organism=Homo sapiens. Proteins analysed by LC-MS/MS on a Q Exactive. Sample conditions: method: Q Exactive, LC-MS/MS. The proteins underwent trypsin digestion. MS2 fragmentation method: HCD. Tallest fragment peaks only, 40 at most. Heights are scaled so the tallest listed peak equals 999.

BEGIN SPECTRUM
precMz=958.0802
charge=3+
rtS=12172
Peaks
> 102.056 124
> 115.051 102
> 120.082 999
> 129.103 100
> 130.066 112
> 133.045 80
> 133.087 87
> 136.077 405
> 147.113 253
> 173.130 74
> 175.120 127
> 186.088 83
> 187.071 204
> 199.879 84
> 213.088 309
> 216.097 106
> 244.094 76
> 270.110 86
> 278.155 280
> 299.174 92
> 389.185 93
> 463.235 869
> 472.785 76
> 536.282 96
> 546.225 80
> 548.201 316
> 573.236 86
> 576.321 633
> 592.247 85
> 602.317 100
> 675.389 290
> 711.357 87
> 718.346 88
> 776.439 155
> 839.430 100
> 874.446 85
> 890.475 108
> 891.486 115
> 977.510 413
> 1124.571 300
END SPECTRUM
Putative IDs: {"ASPDGYDC(cam)YFDN(deam)VGGEFSNTVIGQMK": "90%"}
Mods: carbamidomethylation on C8 and deamidation on N12; Chemical formula: C124H178N30O45S2; Calculated mass: 2871.2004 Da; Matched intensity: 84%; Cleavages seen: 9 of 25; Protein: Prostaglandin reductase 1 (PTGR1, Q14914); Organism: Homo sapiens; Order not fixed by the main ion series: A1-E16, G23-Q24
Interpreted peaks:
| m/z | ion |
|---|---|
| 102.056 | E immonium |
| 115.051 | internal GG |
| 120.082 | F immonium |
| 129.103 | y1-H2O |
| 133.045 | C(cam) immonium |
| 136.077 | Y immonium |
| 147.113 | y1 |
| 186.088 | internal GQ |
| 187.071 | internal GE |
| 213.088 | internal PD |
| 216.097 | internal NT |
| 244.094 | internal GGE |
| 270.110 | internal PDG |
| 278.155 | y2 |
| 299.174 | internal IGQ |
| 389.185 | y3-NH3 |
| 463.235 | y4 |
| 548.201 | internal PDGYD |
| 573.236 | b6-H2O |
| 576.321 | y5 |
| 675.389 | y6 |
| 776.439 | y7 |
| 890.475 | y8 |
| 891.486 | y8 iso1 |
| 977.510 | y9 |
| 1124.571 | y10 |